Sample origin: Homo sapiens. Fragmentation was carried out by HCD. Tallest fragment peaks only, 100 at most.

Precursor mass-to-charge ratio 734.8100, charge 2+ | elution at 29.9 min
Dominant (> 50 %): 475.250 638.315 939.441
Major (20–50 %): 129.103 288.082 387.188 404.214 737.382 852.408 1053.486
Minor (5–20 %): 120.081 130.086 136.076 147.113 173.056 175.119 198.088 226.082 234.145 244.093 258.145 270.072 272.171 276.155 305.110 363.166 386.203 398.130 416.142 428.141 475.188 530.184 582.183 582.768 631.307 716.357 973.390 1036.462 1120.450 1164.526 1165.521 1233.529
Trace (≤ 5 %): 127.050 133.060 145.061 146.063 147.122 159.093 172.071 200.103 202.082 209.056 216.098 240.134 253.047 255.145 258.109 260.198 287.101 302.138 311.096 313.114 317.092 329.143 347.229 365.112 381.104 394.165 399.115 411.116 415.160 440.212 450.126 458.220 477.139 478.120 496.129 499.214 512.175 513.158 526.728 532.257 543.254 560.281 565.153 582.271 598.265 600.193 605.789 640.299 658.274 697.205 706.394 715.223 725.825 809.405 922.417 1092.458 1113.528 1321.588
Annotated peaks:
- y1-H2O, 129.103
- y1-NH3, 130.086
- immonium Y, 136.076
- a2, 145.061
- y1, 147.113
- b2, 173.056
- internal AQ, 200.103
- internal NS, 202.082
- internal DQ-CO, 216.098
- internal DQ, 244.093
- internal QE, 258.109
- y2-H2O, 258.145
- b3-H2O, 270.072
- y2, 276.155
- b3, 288.082
- internal AQE, 329.143
- internal YAQ, 363.166
- y3-H2O, 386.203
- y3-NH3, 387.188
- b4-H2O, 398.130
- b4-NH3, 399.115
- y3, 404.214
- internal GDQN, 415.160
- b4, 416.142
- y4-NH3, 458.220
- y4, 475.250
- b5-H2O, 512.175
- b5-NH3, 513.158
- b5, 530.184
- y10-H2O²⁺, 582.271
- y10-NH3²⁺, 582.768
- b6-NH3, 600.193
- y5, 638.315
- b7-NH3, 715.223
- y6, 737.382
- y7, 852.408
- y8-NH3, 922.417
- y8, 939.441
- y9-NH3, 1036.462
- y9, 1053.486
- y10-NH3, 1164.526
- y10-NH3 13C, 1165.521
Candidates, best first: {"N(+0.98)GDQNSDVYAQEK": "90%"}
Mods: deamidation on N1; Calculated monoisotopic mass: 1467.6114 Da; Mass error: -4.0 ppm; Cleavages seen: 11 of 12; Residues the ladder does not order: N1-G2